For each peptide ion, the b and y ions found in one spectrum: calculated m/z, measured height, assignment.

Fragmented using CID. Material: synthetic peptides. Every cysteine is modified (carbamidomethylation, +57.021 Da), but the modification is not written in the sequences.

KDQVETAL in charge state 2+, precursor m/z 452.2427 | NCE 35
772.384,100 b7
386.695,36 b7^2+
600.299,34 b5
433.229,23 y4
701.346,21 b6
471.256,21 b4
304.187,19 y3
203.139,11 y2
372.188,9 b3
132.102,8 y1
532.298,6 y5
351.177,3 b6^2+
660.356,2 y6
244.129,1 b2
775.383,1 y7
300.653,1 b5^2+

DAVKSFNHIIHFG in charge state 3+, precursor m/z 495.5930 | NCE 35
631.836,100 b11^2+
450.222,75 b8^2+
600.320,67 y10^2+
473.251,60 y4
649.854,57 y11^2+
223.108,39 y2
586.335,35 y5
536.272,33 y9^2+
762.378,17 b7
251.137,15 b5^2+
187.071,14 b2
362.200,13 y6^2+
360.167,13 y3
506.764,10 b9^2+
563.306,10 b10^2+
899.437,9 b8
286.140,7 b3
723.394,6 y6
648.335,4 b6
1125.605,4 b10
705.370,4 b12^2+
381.693,4 b7^2+
419.222,3 y7^2+
501.267,3 b5
414.235,3 b4
685.372,2 y12^2+
1071.537,2 y9
324.671,1 b6^2+
1012.521,1 b9
293.671,1 y5^2+
984.505,1 y8
837.437,1 y7
237.129,1 y4^2+

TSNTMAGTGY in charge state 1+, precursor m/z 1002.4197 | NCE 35
821.346,100 b9
764.324,67 b8
468.209,53 y5
606.255,46 b6
599.249,36 y6
397.172,35 y4
535.218,27 b5
814.340,19 y8
700.297,19 y7
663.277,17 b7
340.150,9 y3
404.178,3 b4
901.372,2 y9
303.130,2 b3

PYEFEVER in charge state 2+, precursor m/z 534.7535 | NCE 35
808.384,100 y6
679.341,62 y5
261.123,31 b2
971.447,31 y7
390.166,28 b3
403.230,14 y3
666.277,6 b5
304.162,5 y2
175.119,4 y1
894.388,3 b7
765.345,3 b6
486.227,1 y7^2+
537.234,1 b4
340.174,1 y5^2+
532.273,1 y4

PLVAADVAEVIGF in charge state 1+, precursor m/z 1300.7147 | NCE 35
965.530,100 b10
1078.614,86 b11
1135.636,63 b12
866.462,43 b9
666.382,12 b7
567.314,11 b6
737.419,11 b8
452.287,4 b5
1090.578,2 y11
920.472,2 y9
991.509,1 y10
381.250,1 b4
564.303,1 y5
635.340,1 y6
734.408,1 y7
849.435,1 y8
435.260,1 y4